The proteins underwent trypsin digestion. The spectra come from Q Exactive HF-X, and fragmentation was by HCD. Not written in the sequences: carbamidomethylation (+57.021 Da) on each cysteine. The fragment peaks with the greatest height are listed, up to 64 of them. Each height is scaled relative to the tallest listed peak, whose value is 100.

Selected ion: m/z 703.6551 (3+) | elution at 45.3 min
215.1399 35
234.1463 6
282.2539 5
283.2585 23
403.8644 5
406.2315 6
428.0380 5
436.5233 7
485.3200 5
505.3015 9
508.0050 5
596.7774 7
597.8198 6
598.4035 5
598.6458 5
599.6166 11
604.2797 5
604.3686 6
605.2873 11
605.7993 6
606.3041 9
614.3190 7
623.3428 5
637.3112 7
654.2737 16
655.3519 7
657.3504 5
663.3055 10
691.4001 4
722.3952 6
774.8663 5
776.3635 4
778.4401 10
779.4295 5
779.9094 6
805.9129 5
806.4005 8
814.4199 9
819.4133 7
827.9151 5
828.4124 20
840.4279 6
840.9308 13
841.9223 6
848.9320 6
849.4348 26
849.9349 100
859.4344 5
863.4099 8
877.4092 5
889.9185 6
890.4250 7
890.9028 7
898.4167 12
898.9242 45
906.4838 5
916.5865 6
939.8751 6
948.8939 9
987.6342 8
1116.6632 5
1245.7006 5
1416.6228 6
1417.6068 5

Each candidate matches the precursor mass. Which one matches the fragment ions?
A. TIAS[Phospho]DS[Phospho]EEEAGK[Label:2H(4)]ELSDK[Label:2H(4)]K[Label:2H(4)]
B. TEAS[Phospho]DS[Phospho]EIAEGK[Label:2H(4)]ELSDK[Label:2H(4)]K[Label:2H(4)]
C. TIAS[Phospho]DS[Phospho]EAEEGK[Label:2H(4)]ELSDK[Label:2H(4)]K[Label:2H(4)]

The peptide is TIAS[Phospho]DS[Phospho]EEEAGK[Label:2H(4)]ELSDK[Label:2H(4)]K[Label:2H(4)] (A). Number of matched b and y ions: 8 for A, 5 for B and 6 for C.

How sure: 0.99
What each peak is: 283.2585 [y2]; 485.3200 [y4]; 598.4035 [y5]; 916.5865 [y8]; 987.6342 [y9]; 1116.6632 [y10]; 1245.7006 [y11]; 215.1399 [b2]; 722.3952 [y13-98^2+]; 779.9094 [y14-98^2+]; 863.4099 [y15-98^2+]; 898.9242 [y16-98^2+]